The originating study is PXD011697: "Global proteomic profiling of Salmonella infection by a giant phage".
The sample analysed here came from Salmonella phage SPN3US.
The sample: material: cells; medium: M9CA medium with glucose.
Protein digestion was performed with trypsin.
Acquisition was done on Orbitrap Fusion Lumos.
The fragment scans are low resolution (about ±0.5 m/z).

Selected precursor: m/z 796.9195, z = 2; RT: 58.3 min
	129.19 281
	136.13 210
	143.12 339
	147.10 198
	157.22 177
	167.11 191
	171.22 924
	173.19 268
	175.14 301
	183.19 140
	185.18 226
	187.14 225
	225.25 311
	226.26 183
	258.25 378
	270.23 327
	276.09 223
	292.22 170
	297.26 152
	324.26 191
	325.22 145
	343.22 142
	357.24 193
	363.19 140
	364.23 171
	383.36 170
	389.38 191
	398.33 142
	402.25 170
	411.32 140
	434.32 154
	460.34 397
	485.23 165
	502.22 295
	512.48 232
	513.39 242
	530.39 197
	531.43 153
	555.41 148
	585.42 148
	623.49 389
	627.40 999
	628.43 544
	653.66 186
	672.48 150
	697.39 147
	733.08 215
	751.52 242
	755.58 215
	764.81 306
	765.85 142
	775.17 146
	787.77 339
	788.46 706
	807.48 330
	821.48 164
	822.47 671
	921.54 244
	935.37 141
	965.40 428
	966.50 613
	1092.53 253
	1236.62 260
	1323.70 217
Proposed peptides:
1) VAVSGSGNVAQYAIEK | very strong
Precursor mass error: +2.4 ppm; Cleavages seen: 12 of 15; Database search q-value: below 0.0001; Stretches of unproven order: V1-A2, G5-S6, G7-N8
Peak annotations: 171.22 (b(2)), 822.47 (y(7)), 460.34 (y(4)), 623.49 (y(5)), 143.12 (a(2)), 787.77 (precursor-H2O 2+), 270.23 (b(3)), 129.19 (y(1)-H2O), 1236.62 (y(12)), 1092.53 (y(10)), 921.54 (y(8)), 751.52 (y(6)), 276.09 (y(2)), 1323.70 (y(13)), 136.13 (immonium Y), 147.10 (y(1)), 530.39 (a(7)), 357.24 (b(4)), 389.38 (y(3)), 672.48 (b(8))